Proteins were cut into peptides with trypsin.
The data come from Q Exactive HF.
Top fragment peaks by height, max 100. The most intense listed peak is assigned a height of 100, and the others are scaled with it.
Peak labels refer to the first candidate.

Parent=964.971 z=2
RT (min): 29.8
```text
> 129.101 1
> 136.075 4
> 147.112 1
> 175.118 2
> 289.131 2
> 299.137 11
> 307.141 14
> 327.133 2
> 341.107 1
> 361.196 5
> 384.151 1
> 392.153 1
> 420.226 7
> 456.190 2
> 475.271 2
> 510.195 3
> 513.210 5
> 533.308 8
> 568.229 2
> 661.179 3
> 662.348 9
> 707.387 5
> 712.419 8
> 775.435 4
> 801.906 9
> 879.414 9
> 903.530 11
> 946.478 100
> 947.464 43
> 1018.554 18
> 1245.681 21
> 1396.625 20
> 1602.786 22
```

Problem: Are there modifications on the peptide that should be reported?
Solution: Yes. To report: carbamidomethylation on C15.

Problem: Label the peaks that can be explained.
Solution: y(1) +K (147.112); y(2) +C[Carbamidomethyl] (307.141); y(3) +L (420.226); y(4) +L (533.308); y(5) +E (662.348); y(6) +I (775.435); y(7) +K (903.530); y(8) +D (1018.554); y(10) +NI (1245.681); y(14) (1602.786); y(14)^2+ (801.906); b(2) +YY (327.133); b(3) +G (384.151); b(12) (1396.625); y(1)-H2O (129.101); y(2)-H2O (289.131); a(2) (299.137); int YGGN (392.153); Y immonium (136.075)

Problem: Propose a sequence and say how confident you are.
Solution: YYGGNENIDKIELLC[Carbamidomethyl]K - secure